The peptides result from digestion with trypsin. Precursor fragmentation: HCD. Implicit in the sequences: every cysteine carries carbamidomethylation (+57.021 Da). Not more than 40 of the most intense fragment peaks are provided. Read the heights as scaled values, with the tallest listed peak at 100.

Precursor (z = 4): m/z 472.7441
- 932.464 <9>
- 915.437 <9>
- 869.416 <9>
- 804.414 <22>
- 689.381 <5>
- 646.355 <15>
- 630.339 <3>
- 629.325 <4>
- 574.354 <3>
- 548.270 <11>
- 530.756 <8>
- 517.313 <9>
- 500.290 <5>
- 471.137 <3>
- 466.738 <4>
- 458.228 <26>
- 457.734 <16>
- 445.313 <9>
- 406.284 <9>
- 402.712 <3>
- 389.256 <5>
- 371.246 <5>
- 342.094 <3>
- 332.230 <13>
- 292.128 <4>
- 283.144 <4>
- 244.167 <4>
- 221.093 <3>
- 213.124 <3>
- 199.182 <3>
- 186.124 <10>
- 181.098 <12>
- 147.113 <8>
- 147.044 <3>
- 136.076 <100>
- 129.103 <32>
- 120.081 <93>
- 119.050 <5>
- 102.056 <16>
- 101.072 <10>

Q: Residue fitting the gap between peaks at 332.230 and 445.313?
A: The observed gap, 113.083, agrees with the residue mass of leucine or isoleucine (L/I), 113.084.

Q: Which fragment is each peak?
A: 147.113 (y1 +K), 332.230 (y3 +GK), 445.313 (y4 +L), 574.354 (y5 +E), 689.381 (y6 +D), 804.414 (y7 +D), 402.712 (y7++), 932.464 (y8 +Q), 466.738 (y8++), 548.270 (y9++ +Y), 389.256 (b3 +KFL), 517.313 (b4 +Q), 646.355 (b5 +E), 129.103 (y1-H2O), 915.437 (y8-NH3), 457.734 (y8-H2O++), 458.228 (y8-NH3++), 371.246 (b3-H2O), 186.124 (b3-H2O++), 500.290 (b4-NH3), 629.325 (b5-NH3), 292.128 (internal YQ), 101.072 (imm. Q), 102.056 (imm. E), 120.081 (imm. F), 136.076 (imm. Y)

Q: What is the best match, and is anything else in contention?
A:
  KFLQEFYQDDELGKK (99%)

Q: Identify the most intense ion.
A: You are looking at imm. Y at m/z 136.076, which corresponds to the immonium ion of tyrosine.